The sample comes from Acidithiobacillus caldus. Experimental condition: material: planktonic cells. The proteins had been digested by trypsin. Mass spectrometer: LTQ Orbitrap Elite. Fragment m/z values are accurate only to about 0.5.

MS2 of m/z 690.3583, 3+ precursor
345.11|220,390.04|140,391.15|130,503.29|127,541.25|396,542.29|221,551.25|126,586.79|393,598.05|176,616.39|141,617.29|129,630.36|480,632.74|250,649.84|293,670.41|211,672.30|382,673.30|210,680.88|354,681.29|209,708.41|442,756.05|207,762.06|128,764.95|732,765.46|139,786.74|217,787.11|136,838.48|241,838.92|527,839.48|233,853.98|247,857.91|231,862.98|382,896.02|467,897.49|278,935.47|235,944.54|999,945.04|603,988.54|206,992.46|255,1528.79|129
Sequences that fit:
1) MVSAGEAIQTLASGVIPVYY - 60%
2) something unlisted - 40%
Precursor neutral mass: 2068.053 Da
Identified fragments: y2 (345.11), y4 (541.25), b11²⁺ (551.25), b12²⁺ (586.79), b13²⁺ (630.36), b14-H2O²⁺ (649.84), b15²⁺ (708.41), b16-H2O²⁺ (756.05), b16²⁺ (764.95), b18-H2O²⁺ (853.98), b18²⁺ (862.98), y8 (897.49), b19-H2O²⁺ (935.47), b19²⁺ (944.54), b10 (988.54), b16 (1528.79)